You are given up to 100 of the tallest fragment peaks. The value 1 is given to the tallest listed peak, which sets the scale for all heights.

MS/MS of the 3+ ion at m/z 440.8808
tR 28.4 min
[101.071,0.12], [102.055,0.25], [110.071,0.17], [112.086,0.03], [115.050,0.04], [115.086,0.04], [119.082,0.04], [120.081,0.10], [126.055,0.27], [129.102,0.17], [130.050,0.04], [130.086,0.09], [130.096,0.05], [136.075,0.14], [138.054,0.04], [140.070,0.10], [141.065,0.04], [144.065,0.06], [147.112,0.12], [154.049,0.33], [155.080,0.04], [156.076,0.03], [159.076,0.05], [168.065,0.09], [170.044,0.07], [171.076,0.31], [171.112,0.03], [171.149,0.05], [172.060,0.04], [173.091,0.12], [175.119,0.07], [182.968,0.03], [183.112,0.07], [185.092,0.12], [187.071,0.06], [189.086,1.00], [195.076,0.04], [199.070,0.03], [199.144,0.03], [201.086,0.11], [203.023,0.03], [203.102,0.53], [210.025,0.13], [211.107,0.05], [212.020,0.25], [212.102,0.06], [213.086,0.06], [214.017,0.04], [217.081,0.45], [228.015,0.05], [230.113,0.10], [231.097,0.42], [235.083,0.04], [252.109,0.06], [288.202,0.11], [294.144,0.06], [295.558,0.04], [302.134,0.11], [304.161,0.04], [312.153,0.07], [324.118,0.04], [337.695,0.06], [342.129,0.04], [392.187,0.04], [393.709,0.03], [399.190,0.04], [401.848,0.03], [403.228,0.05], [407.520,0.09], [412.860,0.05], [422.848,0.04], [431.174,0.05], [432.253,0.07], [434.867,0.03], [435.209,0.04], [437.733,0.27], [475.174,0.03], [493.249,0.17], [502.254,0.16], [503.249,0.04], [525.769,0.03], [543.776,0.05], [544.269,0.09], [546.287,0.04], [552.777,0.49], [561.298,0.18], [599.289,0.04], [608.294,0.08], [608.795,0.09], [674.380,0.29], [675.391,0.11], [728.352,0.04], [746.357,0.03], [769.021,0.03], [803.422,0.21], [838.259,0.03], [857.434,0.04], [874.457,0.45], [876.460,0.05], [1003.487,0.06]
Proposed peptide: SETEAELEREK
Conf.: 99%
Chemical formula: C53H89N15O24
Calculated mass: 1319.6205 Da
Precursor mass error: +0.1 ppm
Share of listed intensity explained: 57%
Cleavages seen: 8 of 10
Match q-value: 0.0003
Observed mass: 1319.621 Da
Ion assignments:
- a2+, 189.086
- ET-CO internal, 203.102
- y9++, 552.777
- b2+, 217.081
- y7+, 874.457
- ET internal, 231.097
- y5+, 674.380
- y7++, 437.733
- E immonium, 102.055
- y6+, 803.422
- y4+, 561.298
- y8-H2O++, 493.249
- y1-H2O+, 129.102
- y8++, 502.254
- y1+, 147.112
- EA-CO internal, 173.091
- TEA internal, 302.134
- y5+ iso1, 675.391
- EA internal, 201.086
- y4-NH3+, 544.269
- y10-H2O++ iso1, 608.795
- y1-NH3+, 130.086
- y10-H2O++, 608.294
- y3+, 432.253
- ET-H2O internal, 213.086
- y5++, 337.695
- ETEA internal, 431.174
- y9-H2O++, 543.776
- y7-NH3+, 857.434
- b2-H2O+, 199.070
- R-NH3 immonium, 112.086

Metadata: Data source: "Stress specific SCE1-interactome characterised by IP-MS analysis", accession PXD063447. This one is from Arabidopsis thaliana. The sample: material: root culture anti-GFP immunoprecipitate; genotype: pMDS1-SHR (GFP negative control line). The protease used was trypsin. Instrument of acquisition: Q Exactive.